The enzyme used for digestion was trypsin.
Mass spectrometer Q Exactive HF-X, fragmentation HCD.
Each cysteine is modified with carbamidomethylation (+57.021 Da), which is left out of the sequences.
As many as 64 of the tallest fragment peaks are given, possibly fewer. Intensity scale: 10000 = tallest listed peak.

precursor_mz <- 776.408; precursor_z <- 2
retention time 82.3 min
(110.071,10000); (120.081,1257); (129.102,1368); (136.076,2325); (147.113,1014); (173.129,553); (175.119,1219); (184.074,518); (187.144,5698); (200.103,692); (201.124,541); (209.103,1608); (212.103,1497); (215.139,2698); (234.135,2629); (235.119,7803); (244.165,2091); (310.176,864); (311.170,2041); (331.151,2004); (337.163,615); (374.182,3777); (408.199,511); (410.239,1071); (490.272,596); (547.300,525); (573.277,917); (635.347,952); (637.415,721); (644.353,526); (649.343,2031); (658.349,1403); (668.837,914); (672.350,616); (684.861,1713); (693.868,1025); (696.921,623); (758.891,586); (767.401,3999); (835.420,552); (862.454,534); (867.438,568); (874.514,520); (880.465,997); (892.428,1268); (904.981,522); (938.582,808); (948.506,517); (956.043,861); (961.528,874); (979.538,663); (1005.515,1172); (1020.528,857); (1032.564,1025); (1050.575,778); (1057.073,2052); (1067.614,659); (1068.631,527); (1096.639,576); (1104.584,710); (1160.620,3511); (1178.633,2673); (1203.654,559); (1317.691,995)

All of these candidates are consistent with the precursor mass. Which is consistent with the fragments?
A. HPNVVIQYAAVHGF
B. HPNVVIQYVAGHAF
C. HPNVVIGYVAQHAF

The answer is C.

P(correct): 0.99
Ion assignments: 110.071: H immonium | 120.081: F immonium | 136.076: Y immonium | 200.103: int(AQ) | 209.103: int(HA) | 212.103: int(PN) | 235.119: b2+ | 311.170: int(PNV) | 331.151: b3-H2O+ | 337.163: int(AQH) | 374.182: y3+ | 408.199: int(AQHA) | 410.239: int(PNVV) | 490.272: b9++ | 547.300: b5+ | 573.277: y5+ | 649.343: b12-H2O++ | 658.349: b12++ | 672.350: y6+ | 684.861: b13-H2O++ | 693.868: b13++ | 767.401: prec-H2O++ | 862.454: b8-H2O+ | 880.465: b8+ | 892.428: y8+ | 961.528: b9-H2O+ | 979.538: b9+ | 1005.515: y9+ | 1032.564: b10-H2O+ | 1050.575: b10+ | 1104.584: y10+ | 1160.620: b11-H2O+ | 1178.633: b11+ | 1203.654: y11+ | 1317.691: y12+